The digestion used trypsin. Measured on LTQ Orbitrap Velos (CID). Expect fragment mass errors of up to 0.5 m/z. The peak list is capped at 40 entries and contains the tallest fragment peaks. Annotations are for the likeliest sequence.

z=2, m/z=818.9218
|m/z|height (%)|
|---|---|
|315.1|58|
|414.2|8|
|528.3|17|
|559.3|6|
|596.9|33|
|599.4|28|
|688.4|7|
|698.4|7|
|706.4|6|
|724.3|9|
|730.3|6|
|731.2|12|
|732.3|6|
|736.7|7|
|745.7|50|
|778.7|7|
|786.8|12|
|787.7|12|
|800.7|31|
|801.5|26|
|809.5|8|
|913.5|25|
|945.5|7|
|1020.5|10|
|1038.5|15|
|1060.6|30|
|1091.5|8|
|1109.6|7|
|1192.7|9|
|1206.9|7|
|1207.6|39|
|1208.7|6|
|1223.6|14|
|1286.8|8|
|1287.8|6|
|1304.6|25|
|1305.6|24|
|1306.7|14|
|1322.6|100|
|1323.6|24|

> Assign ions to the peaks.
m/z 315.1: y3
m/z 414.2: y4
m/z 528.3: y5
m/z 599.4: y6
m/z 698.4: y7
m/z 913.5: y9
m/z 1060.6: y10
m/z 1207.6: y11
m/z 1306.7: y12
m/z 724.3: b7
m/z 1038.5: b10
m/z 1109.6: b11
m/z 1223.6: b12
m/z 1322.6: b13
m/z 559.3: b6-H2O
m/z 706.4: b7-H2O
m/z 1020.5: b10-H2O
m/z 1091.5: b11-H2O
m/z 1304.6: b13-H2O
m/z 1208.7: y11 isotope
m/z 1323.6: b13 isotope

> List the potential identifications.
GTTAVM[Oxidation]FTNVANVPAK
Assignment confidence: good
Not ruled out: GTTAVM[Oxidation]FVNTANVPAK (speculative)

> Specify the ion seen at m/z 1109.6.
m/z 1109.6 corresponds to b11, i.e. the first 11 residues (GTTAVMFTNVA), charge 1+.

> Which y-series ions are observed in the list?
y3, y4, y5, y6, y7, y9, y10, y11 and y12.